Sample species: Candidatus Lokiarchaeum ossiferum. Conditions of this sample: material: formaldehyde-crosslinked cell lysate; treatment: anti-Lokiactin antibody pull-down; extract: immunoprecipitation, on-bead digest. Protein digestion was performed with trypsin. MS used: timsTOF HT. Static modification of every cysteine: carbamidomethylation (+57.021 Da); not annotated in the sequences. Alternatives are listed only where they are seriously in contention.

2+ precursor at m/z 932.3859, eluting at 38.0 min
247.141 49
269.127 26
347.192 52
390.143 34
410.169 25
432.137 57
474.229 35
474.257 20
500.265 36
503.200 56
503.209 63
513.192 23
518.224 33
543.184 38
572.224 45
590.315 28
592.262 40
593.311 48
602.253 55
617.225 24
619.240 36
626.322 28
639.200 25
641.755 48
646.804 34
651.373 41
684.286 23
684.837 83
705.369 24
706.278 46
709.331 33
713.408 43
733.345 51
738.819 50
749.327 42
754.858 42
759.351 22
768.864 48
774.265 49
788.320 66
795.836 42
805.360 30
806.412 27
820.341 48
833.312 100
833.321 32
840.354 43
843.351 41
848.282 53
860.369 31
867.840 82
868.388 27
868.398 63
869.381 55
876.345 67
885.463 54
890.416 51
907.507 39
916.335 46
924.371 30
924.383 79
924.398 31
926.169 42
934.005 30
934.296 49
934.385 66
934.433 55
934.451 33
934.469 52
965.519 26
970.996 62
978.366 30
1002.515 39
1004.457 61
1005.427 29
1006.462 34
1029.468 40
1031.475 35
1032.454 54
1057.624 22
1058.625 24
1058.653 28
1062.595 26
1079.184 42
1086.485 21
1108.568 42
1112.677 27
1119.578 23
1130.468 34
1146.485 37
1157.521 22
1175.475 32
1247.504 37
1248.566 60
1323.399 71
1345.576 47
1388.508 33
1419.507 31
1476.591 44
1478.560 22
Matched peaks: 590.315 y5+, 868.398 y7+, 1031.475 y8+, 1146.485 y9+, 1476.591 y12+, 738.819 y12++, 795.836 y13++, 503.200 b4+, 617.225 b5+, 833.312 b7+, 1388.508 b11+, 978.366 b8-H2O+
Proposed peptides:
1) ICNDNTDYYDNLGMR: fairly high, 90%
Precursor error: +0.5 ppm
Intensity explained: 13%
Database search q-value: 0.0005
From protein: dolichyl-phosphooligosaccharide-protein glycotransferase (NEF87_003538, A0ABY6HV96)
Residues: 601-615
Species: Candidatus Lokiarchaeum
Neutral mass: 1862.757 Da